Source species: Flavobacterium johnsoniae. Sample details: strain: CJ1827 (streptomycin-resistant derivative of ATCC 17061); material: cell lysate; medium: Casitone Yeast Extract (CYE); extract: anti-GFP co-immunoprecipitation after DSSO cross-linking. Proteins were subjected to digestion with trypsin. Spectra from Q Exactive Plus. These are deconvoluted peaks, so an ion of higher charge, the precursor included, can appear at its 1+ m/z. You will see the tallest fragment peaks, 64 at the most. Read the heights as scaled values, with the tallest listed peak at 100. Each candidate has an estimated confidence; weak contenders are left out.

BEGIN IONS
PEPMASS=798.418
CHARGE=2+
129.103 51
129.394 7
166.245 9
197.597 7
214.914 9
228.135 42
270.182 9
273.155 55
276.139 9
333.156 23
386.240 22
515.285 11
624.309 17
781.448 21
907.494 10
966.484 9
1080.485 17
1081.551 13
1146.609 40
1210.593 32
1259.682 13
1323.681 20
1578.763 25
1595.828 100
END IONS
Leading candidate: (+57.02)-SKLESSVAITTM(+15.99)GAK
Estimated probability: 25%
Other contenders: SK(+57.02)LESSVAITTM(+15.99)GAK (15%)
The peaks do not settle the modification site.
Annotation for the leading candidate: y6 (624.309), y9 (907.494), y11 (1081.551), y12 (1210.593), y13 (1323.681), b2 (273.155), b3 (386.240), b4 (515.285), y1-H2O (129.103), y13-CH4SO (1259.682), precursor (1595.828)